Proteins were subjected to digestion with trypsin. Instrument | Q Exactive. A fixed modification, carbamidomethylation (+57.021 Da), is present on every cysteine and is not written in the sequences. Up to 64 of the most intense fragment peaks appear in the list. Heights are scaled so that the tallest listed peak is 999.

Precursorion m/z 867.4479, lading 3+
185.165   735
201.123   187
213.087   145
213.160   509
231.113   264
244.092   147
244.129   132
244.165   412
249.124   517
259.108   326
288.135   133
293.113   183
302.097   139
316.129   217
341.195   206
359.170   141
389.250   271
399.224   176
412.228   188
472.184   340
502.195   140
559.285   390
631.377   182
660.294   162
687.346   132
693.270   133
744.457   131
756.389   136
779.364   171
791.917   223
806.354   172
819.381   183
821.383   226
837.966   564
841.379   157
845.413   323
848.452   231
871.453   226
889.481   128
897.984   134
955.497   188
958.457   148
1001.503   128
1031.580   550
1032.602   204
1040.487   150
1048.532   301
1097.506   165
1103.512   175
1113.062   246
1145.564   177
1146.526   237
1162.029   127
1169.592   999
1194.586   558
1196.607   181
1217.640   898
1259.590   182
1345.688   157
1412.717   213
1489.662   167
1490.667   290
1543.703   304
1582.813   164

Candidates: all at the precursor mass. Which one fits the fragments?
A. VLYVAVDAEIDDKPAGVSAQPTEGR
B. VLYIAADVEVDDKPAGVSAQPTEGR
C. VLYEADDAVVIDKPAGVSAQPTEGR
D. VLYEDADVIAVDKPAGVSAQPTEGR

Candidate D. Ion types: b and y; matched: 9 for A, 10 for B, 13 for C and 17 for D.

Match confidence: 99%
Ions assigned: 559.285 -> y5 | 687.346 -> y6 | 845.413 -> y8 | 1001.503 -> y10 | 1169.592 -> y12 | 1412.717 -> y14 | 756.389 -> y15++ | 1582.813 -> y16 | 791.917 -> y16++ | 848.452 -> y17++ | 897.984 -> y18++ | 955.497 -> y19++ | 1048.532 -> y21++ | 1113.062 -> y22++ | 1194.586 -> y23++ | 213.160 -> b2 | 806.354 -> b7 | 889.481 -> y18-NH3++ | 185.165 -> a2 | 244.129 -> internal-GVS | 302.097 -> internal-DAD | 399.224 -> internal-ADVI